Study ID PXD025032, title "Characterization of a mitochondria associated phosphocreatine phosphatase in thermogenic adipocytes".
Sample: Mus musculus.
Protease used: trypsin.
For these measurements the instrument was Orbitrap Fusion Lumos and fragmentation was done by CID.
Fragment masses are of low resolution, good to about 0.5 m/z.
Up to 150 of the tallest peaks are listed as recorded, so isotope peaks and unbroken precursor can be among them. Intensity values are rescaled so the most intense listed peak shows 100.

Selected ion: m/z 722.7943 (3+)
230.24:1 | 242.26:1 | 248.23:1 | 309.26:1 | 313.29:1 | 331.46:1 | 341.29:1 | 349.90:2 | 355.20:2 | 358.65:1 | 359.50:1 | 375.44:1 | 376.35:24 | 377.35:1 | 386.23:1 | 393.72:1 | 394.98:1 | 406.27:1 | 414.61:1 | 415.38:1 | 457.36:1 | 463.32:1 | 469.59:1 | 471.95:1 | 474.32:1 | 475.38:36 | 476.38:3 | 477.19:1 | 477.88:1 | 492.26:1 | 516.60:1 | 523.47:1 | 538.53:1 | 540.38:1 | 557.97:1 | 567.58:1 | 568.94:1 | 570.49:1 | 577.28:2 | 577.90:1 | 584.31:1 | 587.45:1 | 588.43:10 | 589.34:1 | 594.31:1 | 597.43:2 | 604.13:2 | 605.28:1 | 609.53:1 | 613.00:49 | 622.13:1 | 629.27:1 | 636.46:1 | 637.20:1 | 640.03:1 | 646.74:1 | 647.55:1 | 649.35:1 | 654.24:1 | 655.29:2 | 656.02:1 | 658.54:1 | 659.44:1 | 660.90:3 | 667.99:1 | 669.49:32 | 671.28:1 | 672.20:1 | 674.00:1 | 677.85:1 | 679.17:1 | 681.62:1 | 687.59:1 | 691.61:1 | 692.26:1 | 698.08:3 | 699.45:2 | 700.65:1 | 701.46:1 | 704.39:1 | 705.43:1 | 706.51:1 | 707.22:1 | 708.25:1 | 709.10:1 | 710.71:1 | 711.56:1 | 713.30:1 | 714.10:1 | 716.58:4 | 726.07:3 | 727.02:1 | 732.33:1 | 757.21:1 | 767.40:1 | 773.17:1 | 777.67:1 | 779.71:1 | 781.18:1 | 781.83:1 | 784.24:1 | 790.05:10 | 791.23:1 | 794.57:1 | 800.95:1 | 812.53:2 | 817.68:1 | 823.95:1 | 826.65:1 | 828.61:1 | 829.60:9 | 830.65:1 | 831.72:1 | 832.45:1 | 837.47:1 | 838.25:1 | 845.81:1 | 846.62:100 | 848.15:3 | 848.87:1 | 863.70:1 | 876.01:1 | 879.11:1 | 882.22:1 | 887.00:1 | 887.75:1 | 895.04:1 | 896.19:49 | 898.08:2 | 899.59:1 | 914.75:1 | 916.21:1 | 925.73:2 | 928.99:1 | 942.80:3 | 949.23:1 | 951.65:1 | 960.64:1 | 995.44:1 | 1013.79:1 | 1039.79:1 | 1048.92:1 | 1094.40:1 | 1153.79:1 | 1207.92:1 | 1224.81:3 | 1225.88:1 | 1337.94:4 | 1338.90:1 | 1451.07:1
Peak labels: 376.35 y1 +K[TMT6plex], 475.38 y2 +V, 588.43 y3 +L, 716.58 y4 +Q, 829.60 y5 +L, 942.80 y6 +I, 577.28 b9^2, 1224.81 b10 +A, 613.00 b10^2, 1337.94 b11 +I, 669.49 b11^2, 726.07 b12^2 +L, 790.05 b13^2 +Q, 846.62 b14^2 +L, 896.19 b15^2 +V, 699.45 y4-NH3, 377.35 y1 iso1, 476.38 y2 iso1, 589.34 y3 iso1, 700.65 y4-NH3 iso1, 830.65 y5 iso1, 1225.88 b10 iso1, 1338.90 b11 iso1
Peptide: [TMT6plex]-LAGLLDLNNAILQLVK[TMT6plex], almost certain
Calculated mass: 2165.3553 Da
Cleavages seen: 7 of 15
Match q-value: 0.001
Protein's organism: Mus musculus
Neutral mass: 2165.361 Da
Residues the ladder does not order: L1-N9